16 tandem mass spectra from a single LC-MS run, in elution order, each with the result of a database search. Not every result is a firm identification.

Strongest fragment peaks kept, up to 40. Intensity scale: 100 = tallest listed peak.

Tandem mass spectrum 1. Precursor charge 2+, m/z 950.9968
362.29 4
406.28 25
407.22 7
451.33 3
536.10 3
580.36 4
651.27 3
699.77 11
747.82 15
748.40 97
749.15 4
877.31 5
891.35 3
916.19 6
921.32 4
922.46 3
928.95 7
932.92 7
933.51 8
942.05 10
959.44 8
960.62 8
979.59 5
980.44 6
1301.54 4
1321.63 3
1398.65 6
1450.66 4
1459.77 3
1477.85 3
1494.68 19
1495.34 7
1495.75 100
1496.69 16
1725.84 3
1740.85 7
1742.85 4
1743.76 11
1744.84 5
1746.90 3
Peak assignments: 451.33 y1 +K(tmtpro) | 580.36 y2 +E | 959.44 y5 +SYE | 699.77 y9 2+ | 1494.68 y10 +P | 747.82 y10 2+ | 406.28 b1 +(tmtpro)-T | 1477.85 y10-NH3 | 407.22 b1 isotope
Likeliest peptide: (tmtpro)-TPPPEDSYEEK(tmtpro) selected as M+1 (prob. 99%)

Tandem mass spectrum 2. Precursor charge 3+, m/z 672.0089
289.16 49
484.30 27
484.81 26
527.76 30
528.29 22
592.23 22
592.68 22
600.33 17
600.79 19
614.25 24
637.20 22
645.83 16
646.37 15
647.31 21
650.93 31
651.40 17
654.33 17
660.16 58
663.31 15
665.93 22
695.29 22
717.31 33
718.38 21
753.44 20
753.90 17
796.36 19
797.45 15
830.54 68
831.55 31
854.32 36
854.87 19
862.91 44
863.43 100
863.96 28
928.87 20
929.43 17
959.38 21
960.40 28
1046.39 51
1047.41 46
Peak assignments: 289.16 y2 +NR | 695.29 y6 | 796.36 y7 +T | 959.38 y8 +Y | 1046.39 y9 +S | 592.68 y10 2+ +H | 646.37 b4 | 717.31 b5 +A | 830.54 b6 +L | 484.30 b7 2+ +H | 527.76 b8 2+ +S | 660.16 b10 2+ +YT | 862.91 b14 2+ | 600.33 b9-H2O 2+ | 650.93 b10-H2O 2+ | 665.93 parent-H2O 3+ | 831.55 b6 isotope
Likeliest peptide: (tmtpro)-VNAGALHSYTYGADNR selected as M+1 (prob. 99%)

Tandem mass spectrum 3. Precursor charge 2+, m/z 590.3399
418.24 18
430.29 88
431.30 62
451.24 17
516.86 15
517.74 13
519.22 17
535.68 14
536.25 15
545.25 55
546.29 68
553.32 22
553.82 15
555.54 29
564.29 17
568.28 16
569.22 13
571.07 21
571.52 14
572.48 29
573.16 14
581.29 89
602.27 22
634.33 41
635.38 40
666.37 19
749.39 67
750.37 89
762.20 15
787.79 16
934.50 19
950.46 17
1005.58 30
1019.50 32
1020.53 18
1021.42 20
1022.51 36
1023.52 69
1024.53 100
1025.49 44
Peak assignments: 430.29 y4 | 545.25 y5 +D | 418.24 b1 +(tmtpro)-I | 519.22 b2 +T | 634.33 b3 +D | 749.39 b4 +D | 581.29 parent-H2O 2+
Likeliest peptide: (tmtpro)-ITDDLAAR selected as M+1 (prob. 95%)

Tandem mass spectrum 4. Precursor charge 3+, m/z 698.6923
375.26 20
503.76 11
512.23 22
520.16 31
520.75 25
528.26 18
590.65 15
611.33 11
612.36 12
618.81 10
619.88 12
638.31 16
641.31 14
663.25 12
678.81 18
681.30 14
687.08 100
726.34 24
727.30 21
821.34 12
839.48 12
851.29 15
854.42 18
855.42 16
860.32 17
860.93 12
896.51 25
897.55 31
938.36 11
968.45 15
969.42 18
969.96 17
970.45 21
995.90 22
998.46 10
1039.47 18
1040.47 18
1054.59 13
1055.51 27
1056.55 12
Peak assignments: 375.26 y3 +SLR | 512.23 y4 +H | 611.33 y5 +V | 726.34 y6 +D | 839.48 y7 +I | 896.51 y8 +G | 1054.59 y10 +GT | 528.26 y10 2+ | 638.31 b3 +(tmtpro)-GEF | 854.42 b5 +TD | 968.45 b6 +N | 1039.47 b7 +A | 520.16 b7 2+ | 618.81 b10-H2O 2+
Likeliest peptide: (tmtpro)-GEFTDNAGTGIDVHSLR selected as M+1 (prob. 99%)

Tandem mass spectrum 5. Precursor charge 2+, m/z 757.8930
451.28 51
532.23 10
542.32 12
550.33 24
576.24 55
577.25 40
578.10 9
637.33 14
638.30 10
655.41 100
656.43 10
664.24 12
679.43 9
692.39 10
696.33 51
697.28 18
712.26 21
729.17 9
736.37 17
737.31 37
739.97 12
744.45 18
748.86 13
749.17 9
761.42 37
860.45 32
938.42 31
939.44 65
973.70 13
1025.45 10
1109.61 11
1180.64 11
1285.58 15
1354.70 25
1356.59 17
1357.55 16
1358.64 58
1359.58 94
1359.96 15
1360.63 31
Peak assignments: 576.24 y5 | 637.33 b4 | 938.42 b7 +SVD | 696.33 a5 | 749.17 parent-NH3 2+
Likeliest peptide: (tmtpro)-GGAFSVDAVAC(cam)R selected as M+1 (prob. 30%); or something else (prob. 70%)

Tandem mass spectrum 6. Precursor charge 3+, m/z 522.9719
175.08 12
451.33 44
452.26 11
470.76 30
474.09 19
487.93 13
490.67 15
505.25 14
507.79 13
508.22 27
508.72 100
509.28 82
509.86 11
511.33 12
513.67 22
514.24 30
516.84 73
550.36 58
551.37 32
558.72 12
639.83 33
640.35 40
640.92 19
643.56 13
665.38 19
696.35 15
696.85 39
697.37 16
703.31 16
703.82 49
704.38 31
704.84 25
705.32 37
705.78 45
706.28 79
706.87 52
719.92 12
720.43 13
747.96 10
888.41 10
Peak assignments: 175.08 y1 +R | 451.33 y3 +YL | 550.36 y4 +V | 665.38 y5 +D | 505.25 y8 2+ +TLE | 508.72 b6 2+ | 558.72 b7 2+ +V | 640.35 b8 2+ +Y | 696.85 b9 2+ +L | 516.84 parent-H2O 3+ | 452.26 y3 isotope
Likeliest peptide: (tmtpro)-RPTLEDVYLR selected as M+1 (prob. 98%)

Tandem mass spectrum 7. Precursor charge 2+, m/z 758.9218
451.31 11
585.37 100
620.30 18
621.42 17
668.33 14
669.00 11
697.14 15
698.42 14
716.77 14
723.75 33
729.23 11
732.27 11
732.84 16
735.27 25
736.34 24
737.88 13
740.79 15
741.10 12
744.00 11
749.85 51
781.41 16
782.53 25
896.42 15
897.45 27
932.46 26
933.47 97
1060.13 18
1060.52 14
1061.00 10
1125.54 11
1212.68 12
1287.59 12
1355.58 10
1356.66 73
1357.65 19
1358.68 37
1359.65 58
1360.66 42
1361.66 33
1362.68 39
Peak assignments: 451.31 y1 +K(tmtpro) | 668.33 y3 +C(cam)G | 781.41 y4 +L | 896.42 y5 +D | 620.30 b3 +(tmtpro)-SLD | 735.27 b4 +D | 749.85 parent-H2O 2+
Likeliest peptide: (tmtpro)-SLDDLC(cam)GK(tmtpro) selected as M+1 (prob. 60%); or something else (prob. 40%)

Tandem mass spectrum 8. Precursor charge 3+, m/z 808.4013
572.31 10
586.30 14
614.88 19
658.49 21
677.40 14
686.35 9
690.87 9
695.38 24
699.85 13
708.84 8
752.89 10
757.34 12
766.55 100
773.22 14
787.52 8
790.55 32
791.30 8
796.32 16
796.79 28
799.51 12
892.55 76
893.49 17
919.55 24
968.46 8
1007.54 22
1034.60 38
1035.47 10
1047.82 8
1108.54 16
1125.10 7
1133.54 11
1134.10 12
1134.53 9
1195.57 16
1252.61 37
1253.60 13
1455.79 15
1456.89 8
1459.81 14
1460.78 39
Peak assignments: 892.55 y8 | 1007.54 y9 +N(deam) | 1108.54 y10 +T | 1195.57 y11 +S | 1252.61 y12 +G | 695.38 y13 2+ +H | 752.89 y14 2+ +D | 677.40 b3 +(tmtpro)-SWV | 790.55 b4 +I | 919.55 b5 +E | 1034.60 b6 +D | 586.30 b7 2+ +H | 614.88 b8 2+ +G | 658.49 b9 2+ +S | 708.84 b10 2+ +T | 766.55 b11 2+ +N(deam) | 968.46 b15 2+ | 1125.10 b18 2+ +QGQ | 686.35 y13-H2O 2+ | 699.85 b10-H2O 2+ | 893.49 y8 isotope | 1035.47 b6 isotope | 1253.60 y12 isotope
Likeliest peptide: (tmtpro)-SWVIEDHGSTN(deam)GTFVQGQR (prob. 98%)

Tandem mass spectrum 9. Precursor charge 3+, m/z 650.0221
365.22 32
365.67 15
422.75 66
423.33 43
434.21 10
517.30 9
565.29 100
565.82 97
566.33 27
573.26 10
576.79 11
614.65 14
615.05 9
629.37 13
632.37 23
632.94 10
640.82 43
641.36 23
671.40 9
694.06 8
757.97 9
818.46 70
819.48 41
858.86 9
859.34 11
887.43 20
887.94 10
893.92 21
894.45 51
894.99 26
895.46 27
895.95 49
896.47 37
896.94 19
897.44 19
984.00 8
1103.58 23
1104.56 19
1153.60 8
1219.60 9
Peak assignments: 573.26 y5 | 365.22 y6 2+ +R | 422.75 y7 2+ +D | 565.29 y10 2+ +LGD | 434.21 b1 +(tmtpro)-E | 818.46 b5 | 1103.58 b8 +LGD | 858.86 b13 2+ | 887.43 b14 2+ +G | 819.48 b5 isotope | 1104.56 b8 isotope
Likeliest peptide: (tmtpro)-ELGVDLGDDRELVGR selected as M+1 (prob. 99%)

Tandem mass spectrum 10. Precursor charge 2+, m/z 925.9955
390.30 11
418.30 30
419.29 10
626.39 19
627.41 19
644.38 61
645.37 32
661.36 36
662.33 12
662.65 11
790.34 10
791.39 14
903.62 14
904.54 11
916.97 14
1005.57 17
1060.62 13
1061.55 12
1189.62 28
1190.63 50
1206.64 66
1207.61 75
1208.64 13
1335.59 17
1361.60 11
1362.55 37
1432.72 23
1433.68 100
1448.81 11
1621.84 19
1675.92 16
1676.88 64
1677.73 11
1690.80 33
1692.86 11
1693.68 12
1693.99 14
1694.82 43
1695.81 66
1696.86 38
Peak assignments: 644.38 y5 | 1060.62 y9 | 1189.62 y10 +E | 1361.60 y12 +GD | 1432.72 y13 +A | 418.30 b1 +(tmtpro)-I | 661.36 b4 +AGD | 790.34 b5 +E | 903.62 b6 +L | 1206.64 b9 +TSD | 1675.92 b13 | 626.39 y5-H2O | 627.41 y5-NH3 | 390.30 a1 | 419.29 b1 isotope | 645.37 y5 isotope | 662.33 b4 isotope
Likeliest peptide: (tmtpro)-IAGDELTSDQLIDR selected as M+1 (prob. 90%); or (tmtpro)-IAGDELTSDQ(deam)LIDR (prob. 5%)
A deamidated peptide is hard to tell from a heavier isotope of the unmodified one.

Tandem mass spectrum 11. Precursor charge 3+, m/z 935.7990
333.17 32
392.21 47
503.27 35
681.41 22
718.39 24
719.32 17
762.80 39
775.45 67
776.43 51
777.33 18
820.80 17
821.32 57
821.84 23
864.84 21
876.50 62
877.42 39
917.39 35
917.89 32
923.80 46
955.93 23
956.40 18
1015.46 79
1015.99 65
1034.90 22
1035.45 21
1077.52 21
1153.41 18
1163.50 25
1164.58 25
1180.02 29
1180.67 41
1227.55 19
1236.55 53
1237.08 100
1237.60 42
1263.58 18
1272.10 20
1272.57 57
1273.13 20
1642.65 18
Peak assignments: 333.17 y3 +ASR | 503.27 y5 +GL | 719.32 y7 +SQ(deam) | 877.42 y9 +TG | 1077.52 y11 +SL | 392.21 b1 +(tmtpro)-S | 917.39 b6 | 821.32 b13 2+ | 864.84 b14 2+ +S | 1015.46 b17 2+ +SLT | 1180.02 b21 2+ | 1237.08 b22 2+ +L | 1272.57 b23 2+ +A | 1227.55 b22-H2O 2+ | 955.93 b16-H2O 2+ or b16-NH3 2+ | 1263.58 y13 or a10
Likeliest peptide: (tmtpro)-SPGGWQESGTSYVSSLTGSQ(deam)GLASR selected as M+1 (prob. 70%); or (tmtpro)-SPGGWQESGTSYVSSLTGSQGLASR selected as M+2 (prob. 10%); or (tmtpro)-SPGGWQ(deam)ESGTSYVSSLTGSQGLASR selected as M+1 (prob. 5%)
A deamidated peptide is hard to tell from a heavier isotope of the unmodified one.

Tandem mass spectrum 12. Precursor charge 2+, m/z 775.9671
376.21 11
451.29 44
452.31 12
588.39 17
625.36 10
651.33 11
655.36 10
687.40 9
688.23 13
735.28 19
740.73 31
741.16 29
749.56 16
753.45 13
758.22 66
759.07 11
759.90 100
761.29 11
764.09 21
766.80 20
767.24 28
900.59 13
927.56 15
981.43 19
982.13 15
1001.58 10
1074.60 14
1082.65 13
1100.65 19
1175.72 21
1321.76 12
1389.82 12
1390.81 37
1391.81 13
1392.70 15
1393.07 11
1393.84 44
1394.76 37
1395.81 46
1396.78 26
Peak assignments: none made
Likeliest peptide: no confident match

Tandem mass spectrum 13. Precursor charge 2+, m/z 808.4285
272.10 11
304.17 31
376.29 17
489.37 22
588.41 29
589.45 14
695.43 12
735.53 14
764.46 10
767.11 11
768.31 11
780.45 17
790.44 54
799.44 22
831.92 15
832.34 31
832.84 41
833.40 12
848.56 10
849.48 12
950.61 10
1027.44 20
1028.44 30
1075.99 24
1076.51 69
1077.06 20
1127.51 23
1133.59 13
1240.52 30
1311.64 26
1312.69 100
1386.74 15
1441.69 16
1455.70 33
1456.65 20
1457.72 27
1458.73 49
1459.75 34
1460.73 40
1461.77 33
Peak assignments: 304.17 y2 +ER | 1027.44 y8 | 376.29 b1 +(tmtpro)-A | 489.37 b2 +L | 588.41 b3 +V | 735.53 b4 +F | 848.56 b5 +L | 1311.64 b9 | 589.45 b3 isotope
Likeliest peptide: (tmtpro)-ALVFLTSC(cam)DER selected as M+1 (prob. 80%); or something else (prob. 20%)

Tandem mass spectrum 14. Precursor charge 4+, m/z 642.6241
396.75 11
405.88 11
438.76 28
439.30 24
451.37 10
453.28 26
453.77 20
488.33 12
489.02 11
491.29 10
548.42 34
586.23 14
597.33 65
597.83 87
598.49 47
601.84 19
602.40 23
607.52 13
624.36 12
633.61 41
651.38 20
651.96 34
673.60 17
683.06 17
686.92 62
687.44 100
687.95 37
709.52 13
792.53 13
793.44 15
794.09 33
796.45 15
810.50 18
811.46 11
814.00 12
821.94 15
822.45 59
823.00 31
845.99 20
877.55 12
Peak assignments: 451.37 y1 +K(tmtpro) | 548.42 y2 +P | 651.38 y9 2+ | 686.92 y10 2+ +A | 793.44 y12 2+ +NV | 822.45 y13 2+ +G | 586.23 y14 3+ +I | 709.52 b4 | 810.50 b5 +T | 597.33 b9 2+ | 811.46 b5 isotope
Likeliest peptide: (tmtpro)-EAGFTIGNVAVQVVGDRPK(tmtpro) selected as M+2 (prob. 60%); or (tmtpro)-EAGFTIGN(deam)VAVQVVGDRPK(tmtpro) selected as M+1 (prob. 35%)
A deamidated peptide is hard to tell from a heavier isotope of the unmodified one.

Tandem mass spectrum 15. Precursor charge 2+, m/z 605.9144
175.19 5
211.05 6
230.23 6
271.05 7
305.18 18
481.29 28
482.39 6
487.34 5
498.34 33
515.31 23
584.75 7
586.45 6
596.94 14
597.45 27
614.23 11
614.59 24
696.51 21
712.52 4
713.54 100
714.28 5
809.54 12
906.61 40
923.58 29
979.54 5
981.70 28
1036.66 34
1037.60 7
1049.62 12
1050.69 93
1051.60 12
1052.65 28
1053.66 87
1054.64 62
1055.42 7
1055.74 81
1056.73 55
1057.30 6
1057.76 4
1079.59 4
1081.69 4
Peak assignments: 175.19 y1 +R | 498.34 y4 +PIL | 696.51 y6 +VV | 809.54 y7 +L | 515.31 b2 +(tmtpro)-PL | 614.59 b3 +V | 713.54 b4 +V | 923.58 b6 +PI | 1036.66 b7 +L | 271.05 y2-NH3 | 481.29 y4-NH3 | 487.34 a2 | 586.45 a3 | 596.94 parent-H2O 2+ | 482.39 y4-NH3 isotope | 1037.60 b7 isotope
Likeliest peptide: (tmtpro)-PLVVPILR (prob. 99%)

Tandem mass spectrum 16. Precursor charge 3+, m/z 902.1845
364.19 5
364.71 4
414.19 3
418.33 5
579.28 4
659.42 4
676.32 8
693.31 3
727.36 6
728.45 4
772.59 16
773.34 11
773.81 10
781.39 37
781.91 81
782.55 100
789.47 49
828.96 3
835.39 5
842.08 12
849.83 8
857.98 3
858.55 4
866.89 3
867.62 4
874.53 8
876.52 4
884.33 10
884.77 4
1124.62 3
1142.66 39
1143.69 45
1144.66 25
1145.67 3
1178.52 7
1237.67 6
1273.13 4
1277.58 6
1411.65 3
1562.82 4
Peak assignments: 727.36 y6 | 364.19 y6 2+ | 781.39 y14 2+ | 874.53 y16 2+ +AD | 1143.69 y21 2+ | 418.33 b1 +(tmtpro)-L | 659.42 b3 +LQ | 772.59 b4 +L | 1142.66 b8 | 1562.82 b12 | 1237.67 y11-NH3 | 676.32 y19-H2O 3+ or y12-NH3 2+
Likeliest peptide: (tmtpro)-LLQLPSADPPLLIDADLRPEGR selected as M+1 (prob. 90%)

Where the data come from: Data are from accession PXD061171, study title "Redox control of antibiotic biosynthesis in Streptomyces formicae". The sample was taken from Streptomyces formicae. Biomass from SFM agar (5 days, cellophane) lysed in SDS, chloroform/methanol precipitation, trypsin digestion in SDC, TMT16plex labelling, pooled, high-pH reversed-phase fractionation, LC-MS/MS on Orbitrap Eclipse. Sample details: material: whole-cell biomass; medium: SFM agar; time: 5 days growth. The digest was prepared with trypsin. Spectra were acquired by CID fragmentation; the instrument was Orbitrap Eclipse. Fragment tolerance: 0.5 m/z.